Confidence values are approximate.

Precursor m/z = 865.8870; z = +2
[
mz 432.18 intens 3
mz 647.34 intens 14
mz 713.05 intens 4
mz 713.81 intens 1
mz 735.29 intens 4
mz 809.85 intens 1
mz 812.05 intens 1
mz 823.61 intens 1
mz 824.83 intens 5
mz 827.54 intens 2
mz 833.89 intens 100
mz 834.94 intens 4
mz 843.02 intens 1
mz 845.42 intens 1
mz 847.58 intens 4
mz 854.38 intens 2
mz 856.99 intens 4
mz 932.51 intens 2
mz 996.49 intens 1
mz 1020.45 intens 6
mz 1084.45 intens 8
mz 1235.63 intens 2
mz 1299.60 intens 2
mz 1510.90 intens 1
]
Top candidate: (+229.16)-SDSSESM(+15.99)DSGAGSIR (probable, 85%)
Error: -1.9 ppm | Matched intensity: 17% | Precursor neutral mass: 1729.759 Da | Stretches of unproven order: S1-E5, S6-D8, S9-R15
Peak assignments: 647.34 y7 | 735.29 b5 | 1084.45 b8 | 856.99 prec-H2O^2

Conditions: Sample source (organism): Rattus norvegicus. Conditions of this sample: strain: Han Wistar (RjHan:WI); time: 12 weeks on diet; diet: CDAA and CSAA animals mixed in one TMT plex. Protease used: trypsin. Instrument and fragmentation method: Orbitrap Fusion Lumos, CID. The fragment scans are low resolution (about ±0.5 m/z).